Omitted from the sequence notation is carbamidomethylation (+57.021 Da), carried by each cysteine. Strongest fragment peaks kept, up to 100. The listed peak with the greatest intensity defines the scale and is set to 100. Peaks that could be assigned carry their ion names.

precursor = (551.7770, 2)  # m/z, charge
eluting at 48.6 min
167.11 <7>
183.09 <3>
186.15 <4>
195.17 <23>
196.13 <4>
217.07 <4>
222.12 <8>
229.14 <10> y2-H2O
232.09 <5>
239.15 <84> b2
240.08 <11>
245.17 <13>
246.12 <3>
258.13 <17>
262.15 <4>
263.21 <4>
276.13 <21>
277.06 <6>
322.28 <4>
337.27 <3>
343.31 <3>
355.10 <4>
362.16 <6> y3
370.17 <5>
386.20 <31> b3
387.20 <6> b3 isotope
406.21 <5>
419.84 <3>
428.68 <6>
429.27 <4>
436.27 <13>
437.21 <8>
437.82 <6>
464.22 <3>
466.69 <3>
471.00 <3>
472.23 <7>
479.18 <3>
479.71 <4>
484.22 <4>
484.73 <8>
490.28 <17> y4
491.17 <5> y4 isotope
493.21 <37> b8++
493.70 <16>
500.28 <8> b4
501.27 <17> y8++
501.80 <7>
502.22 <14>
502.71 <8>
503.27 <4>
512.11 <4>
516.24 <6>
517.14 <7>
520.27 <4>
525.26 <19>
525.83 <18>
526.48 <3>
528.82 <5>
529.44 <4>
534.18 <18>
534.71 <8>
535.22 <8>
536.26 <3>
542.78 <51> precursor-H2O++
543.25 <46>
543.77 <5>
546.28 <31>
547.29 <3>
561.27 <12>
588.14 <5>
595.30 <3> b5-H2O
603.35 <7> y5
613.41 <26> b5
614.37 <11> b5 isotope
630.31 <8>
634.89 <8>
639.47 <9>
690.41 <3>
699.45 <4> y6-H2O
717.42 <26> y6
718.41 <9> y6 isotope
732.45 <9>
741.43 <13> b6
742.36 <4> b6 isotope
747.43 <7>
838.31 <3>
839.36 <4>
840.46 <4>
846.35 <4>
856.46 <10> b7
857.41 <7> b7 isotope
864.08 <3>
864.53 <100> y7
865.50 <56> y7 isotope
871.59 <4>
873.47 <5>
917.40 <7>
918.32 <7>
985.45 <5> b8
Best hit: THFNIKDEV
Certainty: 99%
Modified residues: none | Theoretical neutral mass: 1101.5455 Da | Precursor error: -5.5 ppm | Explained intensity: 49% | Bond coverage: 8 of 8 | Organism: Prymnesium parvum | Measured neutral mass: 1101.539 Da

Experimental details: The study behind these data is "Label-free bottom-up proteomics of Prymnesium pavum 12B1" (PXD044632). The material is from Prymnesium parvum. Sample details: strain: 12B1; material: lyophilized cell pellet; extract: tryptic peptides (urea/SDS lysate). Peptides were produced with trypsin as the protease. For these measurements the instrument was Orbitrap Fusion and fragmentation was done by CID. Fragment m/z values are accurate only to about 0.5.